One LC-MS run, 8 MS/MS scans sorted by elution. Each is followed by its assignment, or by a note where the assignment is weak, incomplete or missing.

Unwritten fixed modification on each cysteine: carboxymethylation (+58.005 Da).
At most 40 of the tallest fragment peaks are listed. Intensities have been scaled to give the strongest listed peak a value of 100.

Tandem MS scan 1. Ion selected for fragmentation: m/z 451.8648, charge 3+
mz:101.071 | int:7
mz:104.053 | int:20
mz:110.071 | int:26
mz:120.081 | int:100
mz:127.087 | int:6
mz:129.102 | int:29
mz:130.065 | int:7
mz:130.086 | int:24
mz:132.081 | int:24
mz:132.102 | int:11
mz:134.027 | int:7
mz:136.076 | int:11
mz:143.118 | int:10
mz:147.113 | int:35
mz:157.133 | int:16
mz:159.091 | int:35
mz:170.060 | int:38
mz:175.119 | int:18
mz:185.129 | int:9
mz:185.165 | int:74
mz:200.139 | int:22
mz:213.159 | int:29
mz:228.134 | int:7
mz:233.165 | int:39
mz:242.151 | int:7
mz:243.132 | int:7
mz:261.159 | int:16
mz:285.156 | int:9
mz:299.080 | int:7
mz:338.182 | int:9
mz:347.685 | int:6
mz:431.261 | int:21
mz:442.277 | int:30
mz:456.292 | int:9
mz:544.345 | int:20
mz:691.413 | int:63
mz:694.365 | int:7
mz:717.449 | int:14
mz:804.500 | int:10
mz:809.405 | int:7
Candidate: WICHCFMAVK
Conf.: 60%
Runners-up: -
Peak assignments:
mz:101.071 | int:7 | ann:n/a
mz:104.053 | int:20 | ann:M immonium
mz:110.071 | int:26 | ann:H immonium
mz:120.081 | int:100 | ann:F immonium
mz:127.087 | int:6 | ann:n/a
mz:129.102 | int:29 | ann:y(1)-H2O
mz:130.065 | int:7 | ann:n/a
mz:130.086 | int:24 | ann:y(1)-NH3
mz:132.081 | int:24 | ann:n/a
mz:132.102 | int:11 | ann:n/a
mz:134.027 | int:7 | ann:n/a
mz:136.076 | int:11 | ann:n/a
mz:143.118 | int:10 | ann:n/a
mz:147.113 | int:35 | ann:y(1)
mz:157.133 | int:16 | ann:n/a
mz:159.091 | int:35 | ann:W immonium
mz:170.060 | int:38 | ann:n/a
mz:175.119 | int:18 | ann:n/a
mz:185.129 | int:9 | ann:n/a
mz:185.165 | int:74 | ann:n/a
mz:200.139 | int:22 | ann:n/a
mz:213.159 | int:29 | ann:n/a
mz:228.134 | int:7 | ann:n/a
mz:233.165 | int:39 | ann:n/a
mz:242.151 | int:7 | ann:n/a
mz:243.132 | int:7 | ann:n/a
mz:261.159 | int:16 | ann:n/a
mz:285.156 | int:9 | ann:n/a
mz:299.080 | int:7 | ann:n/a
mz:338.182 | int:9 | ann:n/a
mz:347.685 | int:6 | ann:n/a
mz:431.261 | int:21 | ann:n/a
mz:442.277 | int:30 | ann:n/a
mz:456.292 | int:9 | ann:n/a
mz:544.345 | int:20 | ann:n/a
mz:691.413 | int:63 | ann:n/a
mz:694.365 | int:7 | ann:n/a
mz:717.449 | int:14 | ann:n/a
mz:804.500 | int:10 | ann:n/a
mz:809.405 | int:7 | ann:n/a

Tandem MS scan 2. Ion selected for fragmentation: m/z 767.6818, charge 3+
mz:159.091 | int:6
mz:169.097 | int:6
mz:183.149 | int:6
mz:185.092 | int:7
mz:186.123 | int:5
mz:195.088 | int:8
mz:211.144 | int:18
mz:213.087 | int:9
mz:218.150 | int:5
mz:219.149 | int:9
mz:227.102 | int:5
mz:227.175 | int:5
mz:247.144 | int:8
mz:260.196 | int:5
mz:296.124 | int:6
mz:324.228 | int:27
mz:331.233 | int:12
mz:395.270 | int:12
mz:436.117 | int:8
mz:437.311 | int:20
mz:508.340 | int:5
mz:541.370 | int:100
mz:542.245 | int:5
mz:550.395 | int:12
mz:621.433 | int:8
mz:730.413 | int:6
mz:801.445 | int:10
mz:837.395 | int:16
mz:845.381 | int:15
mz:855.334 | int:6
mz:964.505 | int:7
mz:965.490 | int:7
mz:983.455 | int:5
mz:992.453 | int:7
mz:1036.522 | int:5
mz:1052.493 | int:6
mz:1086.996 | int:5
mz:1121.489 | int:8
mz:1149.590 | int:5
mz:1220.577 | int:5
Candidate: GHIGWFPAECVEEVQCKPR
Conf.: 60%
Runners-up: MSVDPHCAERGFEALHTQSK (prob. 5%)
More than one peptide fits the precursor and some of the fragments.
Peak assignments under the best match:
mz:159.091 | int:6 | ann:W immonium
mz:169.097 | int:6 | ann:n/a
mz:183.149 | int:6 | ann:n/a
mz:185.092 | int:7 | ann:n/a
mz:186.123 | int:5 | ann:n/a
mz:195.088 | int:8 | ann:b(2)
mz:211.144 | int:18 | ann:n/a
mz:213.087 | int:9 | ann:n/a
mz:218.150 | int:5 | ann:n/a
mz:219.149 | int:9 | ann:n/a
mz:227.102 | int:5 | ann:n/a
mz:227.175 | int:5 | ann:n/a
mz:247.144 | int:8 | ann:n/a
mz:260.196 | int:5 | ann:n/a
mz:296.124 | int:6 | ann:n/a
mz:324.228 | int:27 | ann:n/a
mz:331.233 | int:12 | ann:n/a
mz:395.270 | int:12 | ann:n/a
mz:436.117 | int:8 | ann:n/a
mz:437.311 | int:20 | ann:n/a
mz:508.340 | int:5 | ann:n/a
mz:541.370 | int:100 | ann:n/a
mz:542.245 | int:5 | ann:n/a
mz:550.395 | int:12 | ann:n/a
mz:621.433 | int:8 | ann:n/a
mz:730.413 | int:6 | ann:n/a
mz:801.445 | int:10 | ann:n/a
mz:837.395 | int:16 | ann:n/a
mz:845.381 | int:15 | ann:n/a
mz:855.334 | int:6 | ann:n/a
mz:964.505 | int:7 | ann:n/a
mz:965.490 | int:7 | ann:n/a
mz:983.455 | int:5 | ann:n/a
mz:992.453 | int:7 | ann:n/a
mz:1036.522 | int:5 | ann:n/a
mz:1052.493 | int:6 | ann:n/a
mz:1086.996 | int:5 | ann:n/a
mz:1121.489 | int:8 | ann:n/a
mz:1149.590 | int:5 | ann:n/a
mz:1220.577 | int:5 | ann:n/a

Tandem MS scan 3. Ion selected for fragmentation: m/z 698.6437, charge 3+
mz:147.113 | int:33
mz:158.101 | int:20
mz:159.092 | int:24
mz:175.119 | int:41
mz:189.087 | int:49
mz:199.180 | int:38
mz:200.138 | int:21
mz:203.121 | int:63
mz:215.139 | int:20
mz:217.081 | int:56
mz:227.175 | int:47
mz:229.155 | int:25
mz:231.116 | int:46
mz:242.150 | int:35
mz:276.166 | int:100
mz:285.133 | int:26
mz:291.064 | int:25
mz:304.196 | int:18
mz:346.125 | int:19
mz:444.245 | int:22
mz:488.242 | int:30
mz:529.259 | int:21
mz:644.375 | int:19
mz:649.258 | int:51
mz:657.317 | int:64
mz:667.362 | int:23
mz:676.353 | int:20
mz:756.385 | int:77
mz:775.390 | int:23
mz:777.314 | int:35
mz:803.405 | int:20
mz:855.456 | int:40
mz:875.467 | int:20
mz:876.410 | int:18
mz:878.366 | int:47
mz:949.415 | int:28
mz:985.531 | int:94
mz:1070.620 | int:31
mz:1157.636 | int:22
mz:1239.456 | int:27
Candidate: HFIMQVVCEATQCPDTR
Conf.: 99%
Runners-up: -
Peak assignments:
mz:147.113 | int:33 | ann:n/a
mz:158.101 | int:20 | ann:n/a
mz:159.092 | int:24 | ann:n/a
mz:175.119 | int:41 | ann:y(1)
mz:189.087 | int:49 | ann:internal DT-CO
mz:199.180 | int:38 | ann:n/a
mz:200.138 | int:21 | ann:n/a
mz:203.121 | int:63 | ann:n/a
mz:215.139 | int:20 | ann:n/a
mz:217.081 | int:56 | ann:internal DT
mz:227.175 | int:47 | ann:n/a
mz:229.155 | int:25 | ann:n/a
mz:231.116 | int:46 | ann:n/a
mz:242.150 | int:35 | ann:n/a
mz:276.166 | int:100 | ann:y(2)
mz:285.133 | int:26 | ann:b(2)
mz:291.064 | int:25 | ann:internal CE
mz:304.196 | int:18 | ann:n/a
mz:346.125 | int:19 | ann:n/a
mz:444.245 | int:22 | ann:n/a
mz:488.242 | int:30 | ann:y(4)
mz:529.259 | int:21 | ann:b(4)
mz:644.375 | int:19 | ann:n/a
mz:649.258 | int:51 | ann:y(5)
mz:657.317 | int:64 | ann:b(5)
mz:667.362 | int:23 | ann:n/a
mz:676.353 | int:20 | ann:n/a
mz:756.385 | int:77 | ann:b(6)
mz:775.390 | int:23 | ann:n/a
mz:777.314 | int:35 | ann:y(6)
mz:803.405 | int:20 | ann:n/a
mz:855.456 | int:40 | ann:b(7)
mz:875.467 | int:20 | ann:n/a
mz:876.410 | int:18 | ann:n/a
mz:878.366 | int:47 | ann:y(7)
mz:949.415 | int:28 | ann:y(8)
mz:985.531 | int:94 | ann:n/a
mz:1070.620 | int:31 | ann:n/a
mz:1157.636 | int:22 | ann:n/a
mz:1239.456 | int:27 | ann:y(10)

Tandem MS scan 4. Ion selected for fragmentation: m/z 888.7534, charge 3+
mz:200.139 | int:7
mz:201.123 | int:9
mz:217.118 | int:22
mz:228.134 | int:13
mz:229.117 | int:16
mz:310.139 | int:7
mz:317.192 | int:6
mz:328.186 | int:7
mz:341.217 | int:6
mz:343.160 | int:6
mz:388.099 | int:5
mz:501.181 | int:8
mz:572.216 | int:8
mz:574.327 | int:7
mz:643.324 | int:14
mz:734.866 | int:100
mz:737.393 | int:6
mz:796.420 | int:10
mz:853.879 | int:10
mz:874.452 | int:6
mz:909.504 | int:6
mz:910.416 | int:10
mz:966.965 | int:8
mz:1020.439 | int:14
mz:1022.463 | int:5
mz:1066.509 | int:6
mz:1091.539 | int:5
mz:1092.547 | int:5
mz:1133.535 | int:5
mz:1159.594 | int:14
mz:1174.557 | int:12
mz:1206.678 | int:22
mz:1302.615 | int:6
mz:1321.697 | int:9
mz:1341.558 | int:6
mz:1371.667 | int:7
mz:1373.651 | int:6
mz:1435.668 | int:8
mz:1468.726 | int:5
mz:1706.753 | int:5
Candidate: AVGSSMAQLLTCAAQGNEHYTGVAAR
Conf.: 90%
Runners-up: -
Peak assignments:
mz:200.139 | int:7 | ann:a(3)
mz:201.123 | int:9 | ann:n/a
mz:217.118 | int:22 | ann:n/a
mz:228.134 | int:13 | ann:b(3)
mz:229.117 | int:16 | ann:n/a
mz:310.139 | int:7 | ann:n/a
mz:317.192 | int:6 | ann:y(3)
mz:328.186 | int:7 | ann:n/a
mz:341.217 | int:6 | ann:n/a
mz:343.160 | int:6 | ann:n/a
mz:388.099 | int:5 | ann:n/a
mz:501.181 | int:8 | ann:n/a
mz:572.216 | int:8 | ann:n/a
mz:574.327 | int:7 | ann:y(6)
mz:643.324 | int:14 | ann:n/a
mz:734.866 | int:100 | ann:n/a
mz:737.393 | int:6 | ann:y(7)
mz:796.420 | int:10 | ann:n/a
mz:853.879 | int:10 | ann:y(16)^2
mz:874.452 | int:6 | ann:y(8)
mz:909.504 | int:6 | ann:n/a
mz:910.416 | int:10 | ann:y(17)^2
mz:966.965 | int:8 | ann:y(18)^2
mz:1020.439 | int:14 | ann:n/a
mz:1022.463 | int:5 | ann:n/a
mz:1066.509 | int:6 | ann:y(20)^2
mz:1091.539 | int:5 | ann:n/a
mz:1092.547 | int:5 | ann:n/a
mz:1133.535 | int:5 | ann:n/a
mz:1159.594 | int:14 | ann:n/a
mz:1174.557 | int:12 | ann:y(11)
mz:1206.678 | int:22 | ann:n/a
mz:1302.615 | int:6 | ann:y(12)
mz:1321.697 | int:9 | ann:n/a
mz:1341.558 | int:6 | ann:n/a
mz:1371.667 | int:7 | ann:n/a
mz:1373.651 | int:6 | ann:y(13)
mz:1435.668 | int:8 | ann:n/a
mz:1468.726 | int:5 | ann:n/a
mz:1706.753 | int:5 | ann:y(16)
Likely co-fragmented peptide: DLVQDPSLLGGTISAYK [z=2] - b(2) = 229.117, b(3) = 328.186, y(8) = 796.420, y(9) = 909.504, y(12) = 1206.678, y(13) = 1321.697

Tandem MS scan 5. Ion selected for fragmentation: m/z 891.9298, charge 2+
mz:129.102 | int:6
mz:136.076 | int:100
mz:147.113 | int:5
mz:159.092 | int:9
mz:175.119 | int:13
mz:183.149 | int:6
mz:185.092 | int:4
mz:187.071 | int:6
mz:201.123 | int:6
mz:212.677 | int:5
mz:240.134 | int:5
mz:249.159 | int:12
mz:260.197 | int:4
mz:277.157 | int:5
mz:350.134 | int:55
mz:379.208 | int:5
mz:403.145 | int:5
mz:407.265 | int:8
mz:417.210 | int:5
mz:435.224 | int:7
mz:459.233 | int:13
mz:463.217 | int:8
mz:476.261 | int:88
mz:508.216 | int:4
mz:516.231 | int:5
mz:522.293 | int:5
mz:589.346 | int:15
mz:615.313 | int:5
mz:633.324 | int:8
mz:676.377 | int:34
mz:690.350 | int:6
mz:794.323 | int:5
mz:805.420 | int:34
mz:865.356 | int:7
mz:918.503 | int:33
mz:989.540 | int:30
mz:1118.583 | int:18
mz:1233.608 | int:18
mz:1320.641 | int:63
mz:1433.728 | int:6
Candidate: ADYISDEALESLPGFR
Conf.: 99%
Runners-up: -
Peak assignments:
mz:129.102 | int:6 | ann:n/a
mz:136.076 | int:100 | ann:Y immonium
mz:147.113 | int:5 | ann:n/a
mz:159.092 | int:9 | ann:n/a
mz:175.119 | int:13 | ann:y(1)
mz:183.149 | int:6 | ann:n/a
mz:185.092 | int:4 | ann:n/a
mz:187.071 | int:6 | ann:b(2)
mz:201.123 | int:6 | ann:internal IS
mz:212.677 | int:5 | ann:n/a
mz:240.134 | int:5 | ann:n/a
mz:249.159 | int:12 | ann:n/a
mz:260.197 | int:4 | ann:n/a
mz:277.157 | int:5 | ann:n/a
mz:350.134 | int:55 | ann:b(3)
mz:379.208 | int:5 | ann:y(3)
mz:403.145 | int:5 | ann:internal SDEA
mz:407.265 | int:8 | ann:n/a
mz:417.210 | int:5 | ann:n/a
mz:435.224 | int:7 | ann:a(4)
mz:459.233 | int:13 | ann:y(4)-NH3
mz:463.217 | int:8 | ann:b(4)
mz:476.261 | int:88 | ann:y(4)
mz:508.216 | int:4 | ann:n/a
mz:516.231 | int:5 | ann:n/a
mz:522.293 | int:5 | ann:n/a
mz:589.346 | int:15 | ann:y(5)
mz:615.313 | int:5 | ann:n/a
mz:633.324 | int:8 | ann:n/a
mz:676.377 | int:34 | ann:y(6)
mz:690.350 | int:6 | ann:n/a
mz:794.323 | int:5 | ann:b(7)
mz:805.420 | int:34 | ann:y(7)
mz:865.356 | int:7 | ann:b(8)
mz:918.503 | int:33 | ann:y(8)
mz:989.540 | int:30 | ann:y(9)
mz:1118.583 | int:18 | ann:y(10)
mz:1233.608 | int:18 | ann:y(11)
mz:1320.641 | int:63 | ann:y(12)
mz:1433.728 | int:6 | ann:y(13)

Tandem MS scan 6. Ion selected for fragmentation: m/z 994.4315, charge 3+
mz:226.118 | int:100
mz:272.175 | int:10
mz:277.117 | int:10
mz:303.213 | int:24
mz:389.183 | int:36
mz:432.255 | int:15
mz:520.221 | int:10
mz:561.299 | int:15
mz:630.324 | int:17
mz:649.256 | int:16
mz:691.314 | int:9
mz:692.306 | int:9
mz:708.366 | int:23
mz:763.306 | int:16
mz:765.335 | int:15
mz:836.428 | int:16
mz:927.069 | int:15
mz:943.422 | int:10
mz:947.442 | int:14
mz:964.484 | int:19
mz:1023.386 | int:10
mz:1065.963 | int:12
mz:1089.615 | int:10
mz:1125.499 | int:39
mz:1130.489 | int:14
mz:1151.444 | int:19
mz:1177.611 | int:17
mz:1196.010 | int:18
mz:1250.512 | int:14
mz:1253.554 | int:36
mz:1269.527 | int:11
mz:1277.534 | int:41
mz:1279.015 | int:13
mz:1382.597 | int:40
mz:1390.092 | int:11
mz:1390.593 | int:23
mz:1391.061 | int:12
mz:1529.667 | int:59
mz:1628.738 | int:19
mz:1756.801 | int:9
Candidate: TTPQYMENMEQVFEQCQQFEEKR
Conf.: 99%
Runners-up: -
Peak assignments:
mz:226.118 | int:100 | ann:internal PQ
mz:272.175 | int:10 | ann:n/a
mz:277.117 | int:10 | ann:internal FE
mz:303.213 | int:24 | ann:y(2)
mz:389.183 | int:36 | ann:internal PQY
mz:432.255 | int:15 | ann:y(3)
mz:520.221 | int:10 | ann:internal PQYM
mz:561.299 | int:15 | ann:y(4)
mz:630.324 | int:17 | ann:n/a
mz:649.256 | int:16 | ann:n/a
mz:691.314 | int:9 | ann:n/a
mz:692.306 | int:9 | ann:n/a
mz:708.366 | int:23 | ann:y(5)
mz:763.306 | int:16 | ann:internal PQYMEN
mz:765.335 | int:15 | ann:y(11)^2
mz:836.428 | int:16 | ann:y(6)
mz:927.069 | int:15 | ann:y(21)^3
mz:943.422 | int:10 | ann:y(14)^2
mz:947.442 | int:14 | ann:n/a
mz:964.484 | int:19 | ann:y(7)
mz:1023.386 | int:10 | ann:n/a
mz:1065.963 | int:12 | ann:y(16)^2
mz:1089.615 | int:10 | ann:n/a
mz:1125.499 | int:39 | ann:y(8)
mz:1130.489 | int:14 | ann:y(17)^2
mz:1151.444 | int:19 | ann:n/a
mz:1177.611 | int:17 | ann:n/a
mz:1196.010 | int:18 | ann:y(18)^2
mz:1250.512 | int:14 | ann:n/a
mz:1253.554 | int:36 | ann:y(9)
mz:1269.527 | int:11 | ann:n/a
mz:1277.534 | int:41 | ann:y(19)^2
mz:1279.015 | int:13 | ann:n/a
mz:1382.597 | int:40 | ann:y(10)
mz:1390.092 | int:11 | ann:y(21)^2
mz:1390.593 | int:23 | ann:y(21)^2 13C
mz:1391.061 | int:12 | ann:n/a
mz:1529.667 | int:59 | ann:y(11)
mz:1628.738 | int:19 | ann:y(12)
mz:1756.801 | int:9 | ann:y(13)

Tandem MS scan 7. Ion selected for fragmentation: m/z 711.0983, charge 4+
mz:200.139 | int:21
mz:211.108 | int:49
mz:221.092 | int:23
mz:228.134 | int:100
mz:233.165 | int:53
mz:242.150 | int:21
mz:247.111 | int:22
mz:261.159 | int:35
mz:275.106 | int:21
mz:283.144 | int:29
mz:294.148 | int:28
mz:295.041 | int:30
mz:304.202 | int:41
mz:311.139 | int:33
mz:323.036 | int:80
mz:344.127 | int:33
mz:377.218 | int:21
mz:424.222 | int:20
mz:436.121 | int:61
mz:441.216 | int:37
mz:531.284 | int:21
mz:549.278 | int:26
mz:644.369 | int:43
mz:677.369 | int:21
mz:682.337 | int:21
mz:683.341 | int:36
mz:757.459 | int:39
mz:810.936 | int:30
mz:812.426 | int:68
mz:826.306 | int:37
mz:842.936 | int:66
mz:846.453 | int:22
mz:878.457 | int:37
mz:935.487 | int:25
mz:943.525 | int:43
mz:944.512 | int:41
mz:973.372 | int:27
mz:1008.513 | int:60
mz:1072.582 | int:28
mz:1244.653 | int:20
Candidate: VQCCLYFIAPSGHGLKPLDIEFM[+15.9949]K
Conf.: 90%
Runners-up: -
Peak assignments:
mz:200.139 | int:21 | ann:a(2)
mz:211.108 | int:49 | ann:b(2)-NH3
mz:221.092 | int:23 | ann:n/a
mz:228.134 | int:100 | ann:b(2)
mz:233.165 | int:53 | ann:n/a
mz:242.150 | int:21 | ann:n/a
mz:247.111 | int:22 | ann:n/a
mz:261.159 | int:35 | ann:n/a
mz:275.106 | int:21 | ann:n/a
mz:283.144 | int:29 | ann:n/a
mz:294.148 | int:28 | ann:y(2)
mz:295.041 | int:30 | ann:n/a
mz:304.202 | int:41 | ann:n/a
mz:311.139 | int:33 | ann:n/a
mz:323.036 | int:80 | ann:n/a
mz:344.127 | int:33 | ann:n/a
mz:377.218 | int:21 | ann:y(3)-CH4SO
mz:424.222 | int:20 | ann:internal LYF
mz:436.121 | int:61 | ann:internal CCL
mz:441.216 | int:37 | ann:y(3)
mz:531.284 | int:21 | ann:n/a
mz:549.278 | int:26 | ann:internal PSGHGL
mz:644.369 | int:43 | ann:n/a
mz:677.369 | int:21 | ann:n/a
mz:682.337 | int:21 | ann:n/a
mz:683.341 | int:36 | ann:y(5)
mz:757.459 | int:39 | ann:n/a
mz:810.936 | int:30 | ann:y(15)-CH4SO^2
mz:812.426 | int:68 | ann:n/a
mz:826.306 | int:37 | ann:b(6)
mz:842.936 | int:66 | ann:y(15)^2
mz:846.453 | int:22 | ann:y(16)-CH4SO^2
mz:878.457 | int:37 | ann:y(16)^2
mz:935.487 | int:25 | ann:n/a
mz:943.525 | int:43 | ann:n/a
mz:944.512 | int:41 | ann:y(8)-CH4SO
mz:973.372 | int:27 | ann:b(7)
mz:1008.513 | int:60 | ann:y(8)
mz:1072.582 | int:28 | ann:n/a
mz:1244.653 | int:20 | ann:n/a

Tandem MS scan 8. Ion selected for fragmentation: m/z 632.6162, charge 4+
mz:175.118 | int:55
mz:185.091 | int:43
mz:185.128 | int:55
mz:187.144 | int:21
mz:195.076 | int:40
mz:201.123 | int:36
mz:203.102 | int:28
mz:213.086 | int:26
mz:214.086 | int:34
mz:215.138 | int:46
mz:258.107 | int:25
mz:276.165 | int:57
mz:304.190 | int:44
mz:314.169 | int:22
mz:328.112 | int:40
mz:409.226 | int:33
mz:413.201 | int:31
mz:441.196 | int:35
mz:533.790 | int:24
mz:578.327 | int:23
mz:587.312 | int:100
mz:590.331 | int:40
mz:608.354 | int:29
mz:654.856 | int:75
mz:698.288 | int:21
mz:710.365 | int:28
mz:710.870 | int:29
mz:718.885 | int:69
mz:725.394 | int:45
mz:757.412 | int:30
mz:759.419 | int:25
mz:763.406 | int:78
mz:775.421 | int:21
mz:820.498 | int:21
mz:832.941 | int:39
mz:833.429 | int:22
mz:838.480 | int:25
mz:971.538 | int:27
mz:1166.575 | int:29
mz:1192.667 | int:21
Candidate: HLVIDFLPSVTLGDTVLVAKPHR
Conf.: 90%
Runners-up: -
Peak assignments:
mz:175.118 | int:55 | ann:y(1)
mz:185.091 | int:43 | ann:n/a
mz:185.128 | int:55 | ann:n/a
mz:187.144 | int:21 | ann:n/a
mz:195.076 | int:40 | ann:n/a
mz:201.123 | int:36 | ann:n/a
mz:203.102 | int:28 | ann:n/a
mz:213.086 | int:26 | ann:n/a
mz:214.086 | int:34 | ann:n/a
mz:215.138 | int:46 | ann:n/a
mz:258.107 | int:25 | ann:n/a
mz:276.165 | int:57 | ann:n/a
mz:304.190 | int:44 | ann:n/a
mz:314.169 | int:22 | ann:n/a
mz:328.112 | int:40 | ann:n/a
mz:409.226 | int:33 | ann:y(3)
mz:413.201 | int:31 | ann:n/a
mz:441.196 | int:35 | ann:n/a
mz:533.790 | int:24 | ann:n/a
mz:578.327 | int:23 | ann:b(5)
mz:587.312 | int:100 | ann:n/a
mz:590.331 | int:40 | ann:n/a
mz:608.354 | int:29 | ann:y(5)
mz:654.856 | int:75 | ann:n/a
mz:698.288 | int:21 | ann:n/a
mz:710.365 | int:28 | ann:n/a
mz:710.870 | int:29 | ann:n/a
mz:718.885 | int:69 | ann:n/a
mz:725.394 | int:45 | ann:b(6)
mz:757.412 | int:30 | ann:n/a
mz:759.419 | int:25 | ann:n/a
mz:763.406 | int:78 | ann:n/a
mz:775.421 | int:21 | ann:n/a
mz:820.498 | int:21 | ann:y(7)
mz:832.941 | int:39 | ann:n/a
mz:833.429 | int:22 | ann:n/a
mz:838.480 | int:25 | ann:b(7)
mz:971.538 | int:27 | ann:n/a
mz:1166.575 | int:29 | ann:n/a
mz:1192.667 | int:21 | ann:y(11)

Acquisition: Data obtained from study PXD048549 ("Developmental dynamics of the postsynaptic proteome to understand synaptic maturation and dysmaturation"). Species in the dataset: Callithrix jacchus and Mus musculus. The study tracks how the protein composition of the postsynaptic density changes during brain development in mice (2 to 12 weeks) and common marmosets (0 to 24 months) using label-free proteomics of purified postsynaptic density fractions. This dataset holds a single marmoset brain run, so it supports no within-dataset comparison. Experimental condition: health: normal; time: adult; extract: postsynaptic density fraction. The enzyme used for digestion was trypsin. Note that the data were acquired on Q Exactive HF-X with HCD fragmentation.